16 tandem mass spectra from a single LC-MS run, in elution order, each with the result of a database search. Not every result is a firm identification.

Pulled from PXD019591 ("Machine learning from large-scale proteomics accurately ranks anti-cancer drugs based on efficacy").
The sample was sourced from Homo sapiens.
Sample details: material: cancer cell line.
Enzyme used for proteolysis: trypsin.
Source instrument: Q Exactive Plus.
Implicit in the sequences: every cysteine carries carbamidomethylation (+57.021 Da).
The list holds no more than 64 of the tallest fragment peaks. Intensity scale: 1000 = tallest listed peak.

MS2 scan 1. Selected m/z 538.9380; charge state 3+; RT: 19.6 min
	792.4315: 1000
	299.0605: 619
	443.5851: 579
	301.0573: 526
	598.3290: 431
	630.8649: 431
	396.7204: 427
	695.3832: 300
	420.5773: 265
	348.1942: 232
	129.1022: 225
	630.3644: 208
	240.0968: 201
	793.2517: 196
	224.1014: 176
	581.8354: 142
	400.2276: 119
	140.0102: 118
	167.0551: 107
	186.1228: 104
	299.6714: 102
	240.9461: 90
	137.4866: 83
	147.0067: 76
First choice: TSS[Phospho]PGGKKPPPTPQR - 45%; alternatively T[Phospho]SSPGGKKPPPTPQR - 25%; alternatively TS[Phospho]SPGGKKPPPTPQR - 20%
Protein: Ras-associated and pleckstrin homology domains-containing protein 1 (RAPH1, Q70E73)
Position in protein: 963-977
Observed mass: 1613.792 Da
Explained peaks under the best match: y3+ at 400.2276; y5+ at 598.3290; y5++ at 299.6714; y6+ at 695.3832; y6++ at 348.1942; y7+ at 792.4315; y7++ at 396.7204; y11++ at 581.8354; y12++ at 630.3644; y12+++ at 420.5773; int(GK) at 186.1228

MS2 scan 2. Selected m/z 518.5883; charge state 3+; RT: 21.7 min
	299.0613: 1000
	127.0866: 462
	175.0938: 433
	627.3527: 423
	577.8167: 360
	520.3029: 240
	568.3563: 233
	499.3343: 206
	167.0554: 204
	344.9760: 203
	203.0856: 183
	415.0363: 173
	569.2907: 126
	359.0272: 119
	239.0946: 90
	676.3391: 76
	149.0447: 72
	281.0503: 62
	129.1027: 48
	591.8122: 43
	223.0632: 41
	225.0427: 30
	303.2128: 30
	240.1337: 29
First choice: AMVDSQQKS[Phospho]PVKR - 98%
Calculated mass: 1552.7433 Da
Precursor mass error: -0.1 ppm
Matched intensity: 38%
Protein: Dystonin (DST, Q03001)
Position in protein: 1374-1386
Observed mass: 1552.743 Da
Explained peaks: y2+ at 303.2128; y4+ at 499.3343; y9++ at 569.2907; y11++ at 676.3391; b2+ at 203.0856; y5-H3PO4+ at 568.3563; y9-H3PO4++ at 520.3029; y10-H3PO4++ at 577.8167; y11-H3PO4++ at 627.3527

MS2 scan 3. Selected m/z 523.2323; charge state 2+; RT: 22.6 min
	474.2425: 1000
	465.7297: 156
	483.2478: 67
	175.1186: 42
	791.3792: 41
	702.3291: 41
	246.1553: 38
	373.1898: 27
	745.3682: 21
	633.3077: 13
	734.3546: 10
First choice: RGFSANS[Phospho]AR - 90%; alternatively RGFS[Phospho]ANSAR - 5%
Calculated mass: 1044.4502 Da
Precursor mass error: -0.2 ppm
Matched intensity: 81%
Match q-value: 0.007
Observed mass: 1044.450 Da
Explained peaks under the best match: y1+ at 175.1186; y2+ at 246.1553; b6+ at 633.3077; y7-H3PO4+ at 734.3546; y8-H3PO4+ at 791.3792; b7-H3PO4+ at 702.3291; parent-H3PO4++ at 474.2425

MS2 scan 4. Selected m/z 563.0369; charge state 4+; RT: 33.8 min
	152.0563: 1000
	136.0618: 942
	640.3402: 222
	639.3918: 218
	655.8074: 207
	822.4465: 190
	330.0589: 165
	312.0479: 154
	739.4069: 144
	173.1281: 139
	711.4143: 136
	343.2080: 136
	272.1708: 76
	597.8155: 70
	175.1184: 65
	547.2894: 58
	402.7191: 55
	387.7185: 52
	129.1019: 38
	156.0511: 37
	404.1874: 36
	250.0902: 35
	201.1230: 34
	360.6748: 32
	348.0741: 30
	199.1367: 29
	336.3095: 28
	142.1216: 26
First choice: ESRPGLVTVTSSQST[Phospho]PAKAPR - 40%; alternatively ESRPGLVTVTSSQS[Phospho]TPAKAPR - 15%; alternatively ESRPGLVTVTSS[Phospho]QSTPAKAPR - 15%; alternatively ESRPGLVTVTS[Phospho]SQSTPAKAPR - 10%
Observed mass: 2248.118 Da
Explained peaks under the best match: y1+ at 175.1184; y2+ at 272.1708; y3+ at 343.2080; y6+ at 639.3918; y12++ at 655.8074; b6+ at 640.3402; b7+ at 739.4069; b8-H2O+ at 822.4465; a7+ at 711.4143

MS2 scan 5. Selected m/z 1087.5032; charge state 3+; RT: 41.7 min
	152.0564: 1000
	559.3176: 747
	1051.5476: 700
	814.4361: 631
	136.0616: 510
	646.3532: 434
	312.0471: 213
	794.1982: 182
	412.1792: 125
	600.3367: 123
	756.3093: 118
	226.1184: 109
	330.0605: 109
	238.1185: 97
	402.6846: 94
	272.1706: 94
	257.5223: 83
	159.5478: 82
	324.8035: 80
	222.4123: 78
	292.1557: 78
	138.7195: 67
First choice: KASVVDPSTESSPAPQEGSEQPAS[Phospho]PASPLSSR - 60%
Observed mass: 3259.488 Da
Explained peaks: y5+ at 559.3176; y6+ at 646.3532; y8+ at 814.4361; b6+ at 600.3367; y11-H3PO4+ at 1051.5476; b6-NH3++ at 292.1557; int(PQ) at 226.1184

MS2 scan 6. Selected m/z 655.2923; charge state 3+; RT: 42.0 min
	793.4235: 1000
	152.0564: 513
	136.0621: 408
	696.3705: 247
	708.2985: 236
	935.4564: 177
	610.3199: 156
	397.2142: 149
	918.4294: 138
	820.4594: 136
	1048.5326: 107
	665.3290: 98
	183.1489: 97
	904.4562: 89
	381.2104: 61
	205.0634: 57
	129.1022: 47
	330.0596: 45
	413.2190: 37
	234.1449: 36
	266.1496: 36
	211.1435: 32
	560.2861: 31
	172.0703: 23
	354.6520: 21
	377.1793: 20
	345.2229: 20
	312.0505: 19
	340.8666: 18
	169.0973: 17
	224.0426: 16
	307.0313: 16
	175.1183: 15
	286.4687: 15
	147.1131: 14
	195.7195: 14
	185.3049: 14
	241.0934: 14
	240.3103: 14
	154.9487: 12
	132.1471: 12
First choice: M[Oxidation]GSKS[Phospho]PGNTSQPPAFFSK - 60%; alternatively M[Oxidation]GSKSPGNT[Phospho]SQPPAFFSK - 10%; alternatively M[Oxidation]GSKSPGNTS[Phospho]QPPAFFSK - 10%; alternatively M[Oxidation]GS[Phospho]KSPGNTSQPPAFFSK - 10%
Protein: Nuclear receptor corepressor 2 (NCOR2, Q9Y618)
Position in protein: 2254-2271
Observed mass: 1962.855 Da
Explained peaks under the best match: y1+ at 147.1131; y2+ at 234.1449; y3+ at 381.2104; y6+ at 696.3705; y7+ at 793.4235; y7++ at 397.2142; b2+ at 205.0634; y1-H2O+ at 129.1022; y8-NH3+ at 904.4562; int(PPA) at 266.1496; int(PPAF) at 413.2190; int(PPAFF) at 560.2861

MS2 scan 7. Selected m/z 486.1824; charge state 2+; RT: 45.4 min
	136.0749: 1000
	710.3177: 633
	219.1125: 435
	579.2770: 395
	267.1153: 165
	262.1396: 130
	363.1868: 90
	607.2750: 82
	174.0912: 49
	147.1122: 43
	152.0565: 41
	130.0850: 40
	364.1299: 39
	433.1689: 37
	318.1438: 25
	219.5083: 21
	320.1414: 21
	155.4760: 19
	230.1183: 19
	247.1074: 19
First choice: YMS[Phospho]FTDK - 85%
Calculated mass: 970.3507 Da
Precursor mass error: -0.5 ppm
Matched intensity: 77%
Protein: Serine/threonine-protein kinase PAK 1 (PAK1, Q13153)
Position in protein: 142-148
Observed mass: 970.350 Da
Explained peaks: y1+ at 147.1122; y2+ at 262.1396; y3+ at 363.1868; y1-NH3+ at 130.0850; y5-H3PO4+ at 579.2770; y6-H3PO4+ at 710.3177; b3-H3PO4+ at 364.1299; a2+ at 267.1153; imm Y at 136.0749

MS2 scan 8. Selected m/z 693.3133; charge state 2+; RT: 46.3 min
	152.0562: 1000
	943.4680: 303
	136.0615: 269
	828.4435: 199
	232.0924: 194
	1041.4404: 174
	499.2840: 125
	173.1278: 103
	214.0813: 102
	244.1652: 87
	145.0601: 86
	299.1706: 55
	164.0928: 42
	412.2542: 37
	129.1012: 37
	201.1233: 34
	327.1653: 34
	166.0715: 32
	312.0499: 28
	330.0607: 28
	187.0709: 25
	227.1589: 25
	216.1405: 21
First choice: SGSLDSELSVS[Phospho]PK - 95%
Calculated mass: 1384.6123 Da
Precursor mass error: -0.2 ppm
Matched intensity: 50%
Protein: A-kinase anchor protein 13 (AKAP13, Q12802)
Position in protein: 2718-2730
Observed mass: 1384.612 Da
Explained peaks: y2+ at 244.1652; y9+ at 1041.4404; b2+ at 145.0601; b3+ at 232.0924; y1-H2O+ at 129.1012; y4-H3PO4+ at 412.2542; y5-H3PO4+ at 499.2840; y8-H3PO4+ at 828.4435; y9-H3PO4+ at 943.4680; b3-H2O+ at 214.0813; b4-H2O+ at 327.1653; int(SL-CO) at 173.1278; int(SL) at 201.1233

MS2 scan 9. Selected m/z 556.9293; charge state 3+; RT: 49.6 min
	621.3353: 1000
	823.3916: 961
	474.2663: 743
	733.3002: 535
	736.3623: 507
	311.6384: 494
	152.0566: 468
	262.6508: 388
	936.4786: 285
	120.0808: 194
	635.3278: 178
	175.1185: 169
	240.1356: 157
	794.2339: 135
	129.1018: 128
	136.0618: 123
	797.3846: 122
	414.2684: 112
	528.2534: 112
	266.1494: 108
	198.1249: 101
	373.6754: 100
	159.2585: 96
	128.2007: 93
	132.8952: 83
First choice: SPRS[Phospho]PQLSDFGLER - 50%; alternatively S[Phospho]PRSPQLSDFGLER - 40%
Protein: Spindle and kinetochore-associated protein 3 (SKA3, Q8IX90)
Position in protein: 152-165
Observed mass: 1667.766 Da
Explained peaks under the best match: y1+ at 175.1185; y4+ at 474.2663; y5+ at 621.3353; y6+ at 736.3623; y7+ at 823.3916; y8+ at 936.4786; b6+ at 733.3002; b6-H3PO4+ at 635.3278; imm F at 120.0808

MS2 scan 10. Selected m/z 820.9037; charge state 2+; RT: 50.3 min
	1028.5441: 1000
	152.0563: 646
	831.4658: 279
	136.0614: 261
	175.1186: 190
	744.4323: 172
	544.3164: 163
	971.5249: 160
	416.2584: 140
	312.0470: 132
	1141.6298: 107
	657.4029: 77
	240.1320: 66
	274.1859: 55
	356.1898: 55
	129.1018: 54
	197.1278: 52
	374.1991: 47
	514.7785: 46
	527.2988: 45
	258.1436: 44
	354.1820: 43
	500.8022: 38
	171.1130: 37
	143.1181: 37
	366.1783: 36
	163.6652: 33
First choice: LGSSGLGS[Phospho]ASSIQAAVR - 98%
Calculated mass: 1639.7931 Da
Precursor mass error: -0.1 ppm
Matched intensity: 65%
Protein: E3 ubiquitin-protein ligase HUWE1 (HUWE1, Q7Z6Z7)
Position in protein: 3750-3766
Observed mass: 1639.793 Da
Explained peaks: y1+ at 175.1186; y2+ at 274.1859; y4+ at 416.2584; y5+ at 544.3164; y6+ at 657.4029; y7+ at 744.4323; y8+ at 831.4658; b2+ at 171.1130; b3+ at 258.1436; y5-NH3+ at 527.2988; y10-H3PO4+ at 971.5249; y11-H3PO4+ at 1028.5441; y11-H3PO4++ at 514.7785; y12-H3PO4+ at 1141.6298; b3-H2O+ at 240.1320; a2+ at 143.1181

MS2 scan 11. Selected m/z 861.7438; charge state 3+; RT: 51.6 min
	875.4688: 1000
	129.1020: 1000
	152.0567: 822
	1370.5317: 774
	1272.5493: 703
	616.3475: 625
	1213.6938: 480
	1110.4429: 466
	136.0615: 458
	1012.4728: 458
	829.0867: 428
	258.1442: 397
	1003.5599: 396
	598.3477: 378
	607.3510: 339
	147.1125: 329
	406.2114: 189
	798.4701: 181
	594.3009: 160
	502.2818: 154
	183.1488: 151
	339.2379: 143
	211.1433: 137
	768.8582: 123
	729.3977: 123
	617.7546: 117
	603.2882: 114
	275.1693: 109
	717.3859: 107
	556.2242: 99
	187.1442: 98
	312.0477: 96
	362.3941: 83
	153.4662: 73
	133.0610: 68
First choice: T[Phospho]LDRSGDLGDMEPLKGTTPLMQK - 55%; alternatively TLDRS[Phospho]GDLGDMEPLKGTTPLMQK - 30%
Protein: Isoform 1AC of Catenin delta-1 (CTNND1, O60716-3)
Position in protein: 916-938
Observed mass: 2582.210 Da
Explained peaks under the best match: y1+ at 147.1125; y2+ at 275.1693; y3+ at 406.2114; y5+ at 616.3475; y8+ at 875.4688; y9+ at 1003.5599; y9++ at 502.2818; y11+ at 1213.6938; y11++ at 607.3510; b10+ at 1110.4429; b12+ at 1370.5317; y1-H2O+ at 129.1020; y2-NH3+ at 258.1442; y11-H2O++ at 598.3477; b10-H3PO4+ at 1012.4728; b12-H3PO4+ at 1272.5493; parent-H3PO4+++ at 829.0867; int(PL-CO) at 183.1488; int(PL) at 211.1433; int(PLK) at 339.2379

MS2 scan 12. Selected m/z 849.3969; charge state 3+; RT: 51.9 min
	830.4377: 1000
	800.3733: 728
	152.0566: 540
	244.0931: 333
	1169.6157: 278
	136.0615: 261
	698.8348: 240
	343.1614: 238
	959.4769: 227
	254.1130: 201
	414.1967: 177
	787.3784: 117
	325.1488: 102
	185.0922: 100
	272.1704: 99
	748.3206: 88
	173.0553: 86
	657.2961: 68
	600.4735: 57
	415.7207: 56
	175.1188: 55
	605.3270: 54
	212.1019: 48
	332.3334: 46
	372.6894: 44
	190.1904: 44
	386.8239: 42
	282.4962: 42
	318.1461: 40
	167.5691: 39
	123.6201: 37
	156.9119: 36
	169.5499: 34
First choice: DGAVNGPSVVGDQT[Phospho]PIEPQTSIER - 75%; alternatively DGAVNGPS[Phospho]VVGDQTPIEPQTSIER - 15%
Protein: Nuclear autoantigenic sperm protein (NASP, P49321)
Position in protein: 377-400
Observed mass: 2545.169 Da
Explained peaks under the best match: y1+ at 175.1188; y5+ at 605.3270; y7+ at 830.4377; y7++ at 415.7207; y8+ at 959.4769; y10+ at 1169.6157; b2+ at 173.0553; b3+ at 244.0931; b4+ at 343.1614; b4-H2O+ at 325.1488; int(PS) at 185.0922; int(PQTS) at 414.1967

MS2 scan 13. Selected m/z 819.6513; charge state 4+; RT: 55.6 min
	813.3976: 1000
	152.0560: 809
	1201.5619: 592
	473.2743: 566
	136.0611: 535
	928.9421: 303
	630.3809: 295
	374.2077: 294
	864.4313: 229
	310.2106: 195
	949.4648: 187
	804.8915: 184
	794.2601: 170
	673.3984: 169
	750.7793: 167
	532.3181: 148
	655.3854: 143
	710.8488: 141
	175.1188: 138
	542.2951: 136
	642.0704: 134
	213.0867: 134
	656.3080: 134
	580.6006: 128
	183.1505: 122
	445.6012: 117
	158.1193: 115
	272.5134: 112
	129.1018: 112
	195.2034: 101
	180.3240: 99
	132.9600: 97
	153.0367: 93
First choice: KTVSLTPS[Phospho]PTTQVETPDLVDHDNTSPLFR - 55%; alternatively KTVSLTPSPTTQVET[Phospho]PDLVDHDNTSPLFR - 15%; alternatively KTVSLTPSPTT[Phospho]QVETPDLVDHDNTSPLFR - 5%; alternatively KTVSLTPSPT[Phospho]TQVETPDLVDHDNTSPLFR - 5%
Protein: Tyrosine-protein phosphatase non-receptor type 12 (PTPN12, Q05209)
Position in protein: 564-592
Observed mass: 3274.576 Da
Explained peaks under the best match: y1+ at 175.1188; y4+ at 532.3181; y8+ at 949.4648; y10+ at 1201.5619; y14++ at 813.3976; b6+ at 630.3809; b13++ at 710.8488; y14-NH3++ at 804.8915

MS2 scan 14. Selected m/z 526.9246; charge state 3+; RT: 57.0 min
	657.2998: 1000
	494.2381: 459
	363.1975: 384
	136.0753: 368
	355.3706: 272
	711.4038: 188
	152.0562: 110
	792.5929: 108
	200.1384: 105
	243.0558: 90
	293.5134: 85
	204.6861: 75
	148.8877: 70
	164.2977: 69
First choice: AKSLES[Phospho]LIYMSTR - 50%; alternatively AKS[Phospho]LESLIYMSTR - 40%
Protein: Sciellin (SCEL, O95171)
Position in protein: 287-299
Observed mass: 1577.752 Da
Explained peaks under the best match: y3+ at 363.1975; y4+ at 494.2381; y5+ at 657.2998; b2+ at 200.1384; b7-H3PO4+ at 711.4038; imm Y at 136.0753

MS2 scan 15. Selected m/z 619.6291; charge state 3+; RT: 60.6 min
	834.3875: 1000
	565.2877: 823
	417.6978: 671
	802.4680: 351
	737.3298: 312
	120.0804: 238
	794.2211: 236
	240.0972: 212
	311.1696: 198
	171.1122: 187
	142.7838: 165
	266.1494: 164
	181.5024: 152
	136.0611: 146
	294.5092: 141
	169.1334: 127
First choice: TPVS[Phospho]PVKFSPGDFWGR - 30%; alternatively T[Phospho]PVSPVKFSPGDFWGR - 25%; alternatively TPVSPVKFS[Phospho]PGDFWGR - 5%
Observed mass: 1855.865 Da
Explained peaks under the best match: y4+ at 565.2877; y6+ at 737.3298; y7+ at 834.3875; y7++ at 417.6978; a2+ at 171.1122; imm F at 120.0804

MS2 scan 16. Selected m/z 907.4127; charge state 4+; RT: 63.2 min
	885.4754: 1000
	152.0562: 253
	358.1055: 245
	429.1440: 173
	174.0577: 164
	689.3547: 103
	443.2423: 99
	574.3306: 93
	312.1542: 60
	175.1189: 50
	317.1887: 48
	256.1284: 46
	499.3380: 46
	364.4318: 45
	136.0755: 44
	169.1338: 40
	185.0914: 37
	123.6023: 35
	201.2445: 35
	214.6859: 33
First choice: [Acetyl]-MDS[Phospho]AGQDINLNSPNKGLLSDSM[Oxidation]TDVPVDTGVAAR - 30%; alternatively [Acetyl]-MDSAGQDINLNS[Phospho]PNKGLLSDSM[Oxidation]TDVPVDTGVAAR - 15%
Observed mass: 3625.622 Da
Explained peaks under the best match: y1+ at 175.1189; y3+ at 317.1887; y6+ at 574.3306; y7+ at 689.3547; y9+ at 885.4754; y9++ at 443.2423; b1+ at 174.0577; b3-H3PO4+ at 358.1055; b4-H3PO4+ at 429.1440; int(SP) at 185.0914; int(DVP) at 312.1542